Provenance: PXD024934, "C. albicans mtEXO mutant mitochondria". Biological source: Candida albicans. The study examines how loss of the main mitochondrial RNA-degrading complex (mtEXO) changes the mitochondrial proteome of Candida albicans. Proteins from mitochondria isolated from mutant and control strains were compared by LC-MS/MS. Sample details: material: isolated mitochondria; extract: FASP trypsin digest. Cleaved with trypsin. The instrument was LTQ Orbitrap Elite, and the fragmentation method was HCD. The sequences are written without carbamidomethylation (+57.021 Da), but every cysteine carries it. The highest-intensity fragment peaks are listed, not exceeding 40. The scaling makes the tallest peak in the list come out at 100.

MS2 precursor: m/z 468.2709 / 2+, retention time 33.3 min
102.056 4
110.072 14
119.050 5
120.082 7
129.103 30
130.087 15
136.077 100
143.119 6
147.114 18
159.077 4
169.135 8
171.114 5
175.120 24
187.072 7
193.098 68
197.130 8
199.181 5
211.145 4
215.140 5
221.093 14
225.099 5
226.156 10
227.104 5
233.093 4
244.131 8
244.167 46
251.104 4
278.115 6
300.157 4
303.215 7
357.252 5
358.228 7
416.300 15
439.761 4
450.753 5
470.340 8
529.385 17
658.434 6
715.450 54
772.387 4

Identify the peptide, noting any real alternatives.
1. GYGEIIKR	high

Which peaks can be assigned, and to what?
ion	m/z
y_1 +R	175.120
y_2 +K	303.215
y_3 +I	416.300
y_4 +I	529.385
y_5 +E	658.434
y_6 +G	715.450
y_6^2	358.228
y_7^2 +Y	439.761
b_2 +GY	221.093
b_3 +G	278.115
a_2	193.098
internal GE-28	159.077
internal GE	187.072
internal GEI	300.157
Imm-E	102.056
Imm-Y	136.077